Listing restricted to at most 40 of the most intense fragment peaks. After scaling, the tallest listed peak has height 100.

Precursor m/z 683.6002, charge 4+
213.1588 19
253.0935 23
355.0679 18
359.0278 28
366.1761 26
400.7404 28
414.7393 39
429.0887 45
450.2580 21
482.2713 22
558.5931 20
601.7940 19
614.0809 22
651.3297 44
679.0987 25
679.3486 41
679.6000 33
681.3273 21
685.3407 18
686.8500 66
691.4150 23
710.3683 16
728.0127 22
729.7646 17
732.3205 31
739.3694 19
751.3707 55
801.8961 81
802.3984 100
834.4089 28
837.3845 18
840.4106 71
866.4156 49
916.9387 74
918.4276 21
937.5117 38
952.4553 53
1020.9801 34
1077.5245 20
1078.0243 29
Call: VIDHLLHATETEAVQRAQEETNAR (0.99)
Monoisotopic mass: 2730.3685 Da; Precursor error: +1.2 ppm; Intensity explained: 70%; Backbone bonds with an ion: 12 of 23; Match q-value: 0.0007; Source protein: GntR-family transcriptional regulator (CCNA_02904, A0A0H3CAZ4)
Fragment assignments: 918.4276 y8, 601.7940 y10^2, 651.3297 y11^2, 686.8500 y12^2, 751.3707 y13^2, 801.8961 y14^2, 866.4156 y15^2, 916.9387 y16^2, 952.4553 y17^2, 1020.9801 y18^2, 1077.5245 y19^2, 840.4106 y22^3, 213.1588 b2, 691.4150 b6, 414.7393 b7^2, 450.2580 b8^2, 679.0987 prec-H2O^4, 679.3486 prec-NH3^4, 253.0935 internal DH, 366.1761 internal IDH, 679.6000 prec-NH3^4 iso1, 802.3984 y14^2 iso1, 1078.0243 y19^2 iso1

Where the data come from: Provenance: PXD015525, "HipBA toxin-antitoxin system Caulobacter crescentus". Organism of origin: Caulobacter vibrioides NA1000. The sample: strain: NA1000; material: cells; genotype: wild type; time: exponential phase; medium: PYE; extract: SCX fraction, IMAC phosphopeptide enrichment. For digestion, trypsin was used. Fragmentation was carried out by HCD, with Q Exactive as the instrument.